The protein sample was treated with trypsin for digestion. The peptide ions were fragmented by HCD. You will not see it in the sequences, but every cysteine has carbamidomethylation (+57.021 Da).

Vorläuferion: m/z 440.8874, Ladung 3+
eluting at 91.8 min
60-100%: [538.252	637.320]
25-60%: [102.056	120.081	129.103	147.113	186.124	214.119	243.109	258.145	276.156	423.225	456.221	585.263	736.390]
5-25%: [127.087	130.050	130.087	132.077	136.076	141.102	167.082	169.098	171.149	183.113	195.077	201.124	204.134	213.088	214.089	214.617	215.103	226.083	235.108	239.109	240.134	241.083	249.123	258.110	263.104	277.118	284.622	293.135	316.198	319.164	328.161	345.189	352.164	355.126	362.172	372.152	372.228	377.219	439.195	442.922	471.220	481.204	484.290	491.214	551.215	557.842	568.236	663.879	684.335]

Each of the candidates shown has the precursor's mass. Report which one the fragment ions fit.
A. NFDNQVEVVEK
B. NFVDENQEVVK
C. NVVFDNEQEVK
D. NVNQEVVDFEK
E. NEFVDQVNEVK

D. Counting the matched b and y ions gives 2 for A, 2 for B, 2 for C, 12 for D and 1 for E.

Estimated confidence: firm, 99%
Interpreted peaks: 102.056 -> Imm-E | 120.081 -> Imm-F | 129.103 -> y1-H2O | 130.087 -> y1-NH3 | 147.113 -> y1 | 186.124 -> a2 | 214.119 -> b2 | 215.103 -> int. VD | 235.108 -> int. DF-CO | 243.109 -> int. NQ | 249.123 -> int. FE-CO | 258.110 -> int. QE | 258.145 -> y2-H2O | 263.104 -> int. DF | 276.156 -> y2 | 277.118 -> int. FE | 319.164 -> y5(2+) | 328.161 -> b3 | 362.172 -> int. VDF | 372.152 -> int. NQE | 423.225 -> y3 | 439.195 -> b4-NH3 | 456.221 -> b4 | 471.220 -> int. VNQE | 491.214 -> int. VDFE | 538.252 -> y4 | 568.236 -> b5-NH3 | 585.263 -> b5 | 637.320 -> y5 | 684.335 -> b6 | 736.390 -> y6